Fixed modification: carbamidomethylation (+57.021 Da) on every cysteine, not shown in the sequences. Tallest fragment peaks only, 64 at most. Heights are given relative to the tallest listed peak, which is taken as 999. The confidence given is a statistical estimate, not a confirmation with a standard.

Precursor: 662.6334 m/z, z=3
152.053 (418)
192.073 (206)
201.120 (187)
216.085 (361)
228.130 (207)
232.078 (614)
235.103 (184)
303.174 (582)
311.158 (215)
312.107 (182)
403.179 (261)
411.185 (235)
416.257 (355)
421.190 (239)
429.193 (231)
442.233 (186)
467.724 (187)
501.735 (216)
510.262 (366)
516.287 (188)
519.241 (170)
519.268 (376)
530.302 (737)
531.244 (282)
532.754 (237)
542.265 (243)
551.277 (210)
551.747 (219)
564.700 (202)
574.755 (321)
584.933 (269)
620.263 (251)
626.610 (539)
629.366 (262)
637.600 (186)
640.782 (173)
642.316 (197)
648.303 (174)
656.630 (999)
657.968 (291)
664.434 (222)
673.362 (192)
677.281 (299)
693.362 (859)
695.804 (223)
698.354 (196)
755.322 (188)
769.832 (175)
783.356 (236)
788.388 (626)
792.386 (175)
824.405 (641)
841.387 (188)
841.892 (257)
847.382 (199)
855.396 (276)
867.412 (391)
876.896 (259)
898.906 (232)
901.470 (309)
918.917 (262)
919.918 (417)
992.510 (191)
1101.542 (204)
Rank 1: FSWVLDTFQMYNIGAR, carrying a calcium ion in place of two protons (+37.947 Da) at an undetermined site
Estimated confidence: very likely, 90%
Lower-ranked matches: n/a
Protein match: Major capsid protein (gp32, A9J7B7)
Measured neutral mass: 1984.878 Da
Annotation: 656.63: prec-18^3; 693.36: y6; 530.30: y5; 824.41: y7; 303.17: y3; 919.92: y15^2; 416.26: y4; 677.28: y11^2; 403.18: b3-18; 421.19: b3; 783.36: y13^2; 235.10: b2

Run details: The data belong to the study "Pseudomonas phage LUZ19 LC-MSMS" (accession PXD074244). This one is from Pseudomonas phage LUZ19. Digestion: trypsin. MS used: impact II.